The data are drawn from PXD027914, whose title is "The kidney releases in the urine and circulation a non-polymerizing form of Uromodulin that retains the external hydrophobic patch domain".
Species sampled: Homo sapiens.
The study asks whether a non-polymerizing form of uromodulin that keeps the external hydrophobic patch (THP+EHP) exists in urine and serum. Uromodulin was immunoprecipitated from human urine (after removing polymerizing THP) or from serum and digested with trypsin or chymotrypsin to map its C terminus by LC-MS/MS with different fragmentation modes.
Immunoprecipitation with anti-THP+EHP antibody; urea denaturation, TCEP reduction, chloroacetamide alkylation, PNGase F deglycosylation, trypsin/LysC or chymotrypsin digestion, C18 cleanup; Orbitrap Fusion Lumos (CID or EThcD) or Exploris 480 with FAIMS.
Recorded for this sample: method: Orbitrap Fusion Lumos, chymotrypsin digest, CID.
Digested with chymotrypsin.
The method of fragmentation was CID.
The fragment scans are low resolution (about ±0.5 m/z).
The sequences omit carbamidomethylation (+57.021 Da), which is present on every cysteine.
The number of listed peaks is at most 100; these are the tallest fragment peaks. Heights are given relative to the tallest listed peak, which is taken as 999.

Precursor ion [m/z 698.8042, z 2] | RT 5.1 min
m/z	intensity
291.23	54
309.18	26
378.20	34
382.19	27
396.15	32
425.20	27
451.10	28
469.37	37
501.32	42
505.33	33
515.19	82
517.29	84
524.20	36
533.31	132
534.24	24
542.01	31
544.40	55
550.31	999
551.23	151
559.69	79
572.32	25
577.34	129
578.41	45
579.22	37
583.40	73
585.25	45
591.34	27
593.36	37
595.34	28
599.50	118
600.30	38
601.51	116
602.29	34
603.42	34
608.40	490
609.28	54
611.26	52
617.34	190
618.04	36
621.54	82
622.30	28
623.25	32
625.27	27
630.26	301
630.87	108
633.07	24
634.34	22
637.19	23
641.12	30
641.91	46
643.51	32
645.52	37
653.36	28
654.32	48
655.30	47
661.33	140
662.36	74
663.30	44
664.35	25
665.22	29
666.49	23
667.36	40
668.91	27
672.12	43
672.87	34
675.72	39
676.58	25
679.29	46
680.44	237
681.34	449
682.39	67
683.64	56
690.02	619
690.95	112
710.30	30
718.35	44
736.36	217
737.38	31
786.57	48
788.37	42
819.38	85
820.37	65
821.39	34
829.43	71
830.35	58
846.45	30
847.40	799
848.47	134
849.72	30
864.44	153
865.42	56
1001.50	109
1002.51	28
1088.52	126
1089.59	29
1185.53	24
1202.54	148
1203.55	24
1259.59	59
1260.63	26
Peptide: HGNSHQGEPRDY
P(correct): 99%
PTMs: none
Monoisotopic mass: 1395.5916 Da
Matched intensity: 59%
Protein match: Keratin, type I cytoskeletal 10 (KRT10, P13645)
Position in protein: 185-196
Residues the ladder does not order: P9-D11
Labelled peaks: 550.31 = y4; 847.40 = b8; 690.02 = p-H2O²⁺; 608.40 = b11²⁺; 630.26 = y11²⁺; 736.36 = y6; 864.44 = y7; 551.23 = y4 13C; 1202.54 = y10; 661.33 = b6; 848.47 = b8 13C; 533.31 = b5; 1088.52 = y9; 1001.50 = y8; 819.38 = a8; 621.54 = y11-H2O²⁺; 515.19 = b5-H2O; 829.43 = b8-H2O; 1259.59 = y11; 865.42 = y7 13C; 291.23 = b3-H2O; 679.29 = y5; 378.20 = b4-H2O; 505.33 = a5; 396.15 = b4; 737.38 = y6 13C; 846.45 = y7-H2O; 1089.59 = y9 13C; 1002.51 = y8 13C; 309.18 = b3; 1260.63 = y11 13C; 1203.55 = y10 13C; 1185.53 = y10-NH3; 534.24 = b5 13C